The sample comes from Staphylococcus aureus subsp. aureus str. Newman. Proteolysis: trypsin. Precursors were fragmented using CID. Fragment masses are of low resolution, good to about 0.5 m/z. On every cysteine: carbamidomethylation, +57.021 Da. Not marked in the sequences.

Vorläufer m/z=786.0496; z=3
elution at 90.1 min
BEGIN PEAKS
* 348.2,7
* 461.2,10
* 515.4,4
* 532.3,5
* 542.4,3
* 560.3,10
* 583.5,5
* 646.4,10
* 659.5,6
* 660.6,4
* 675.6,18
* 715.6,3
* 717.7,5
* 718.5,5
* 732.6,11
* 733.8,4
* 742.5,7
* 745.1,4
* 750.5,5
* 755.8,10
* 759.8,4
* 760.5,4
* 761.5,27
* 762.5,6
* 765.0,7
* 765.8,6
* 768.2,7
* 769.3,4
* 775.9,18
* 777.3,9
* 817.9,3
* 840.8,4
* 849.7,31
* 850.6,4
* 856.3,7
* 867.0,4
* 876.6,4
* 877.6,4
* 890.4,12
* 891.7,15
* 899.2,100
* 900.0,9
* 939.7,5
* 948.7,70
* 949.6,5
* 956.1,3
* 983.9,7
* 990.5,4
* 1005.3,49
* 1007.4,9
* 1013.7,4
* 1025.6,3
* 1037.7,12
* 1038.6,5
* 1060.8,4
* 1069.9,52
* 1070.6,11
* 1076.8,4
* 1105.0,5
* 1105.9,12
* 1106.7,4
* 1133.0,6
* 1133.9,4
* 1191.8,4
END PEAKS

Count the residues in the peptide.
Peptide length = 21 residues.

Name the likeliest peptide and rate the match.
FAELVVM(+15.99)SNPSKFEDAEDIAK
Probability: 99%

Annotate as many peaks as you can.
b3: 348.2
b4: 461.2
b5-18: 542.4
b5: 560.3
y10(2+): 583.5
y6: 646.4
b6: 659.5
y12(2+): 675.6
y13(2+): 732.6
y7: 761.5
y7 M+1: 762.5
y14(2+): 775.9
y15(2+): 849.7
y8: 890.4
b16(2+): 891.7
y16(2+): 899.2
y17(2+): 948.7
b17(2+): 956.1
b9-17: 990.5
y18(2+): 1005.3
b9: 1007.4
y9: 1037.7
y9 M+1: 1038.6
y19(2+) or b19(2+): 1069.9
b20(2+): 1105.9
b11: 1191.8

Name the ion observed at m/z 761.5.
m/z 761.5 corresponds to y7, i.e. the last 7 residues (DAEDIAK), charge 1+.

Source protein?
Uncharacterized protein (NWMN_1196, A0A0H3KG60), residues 10 to 30.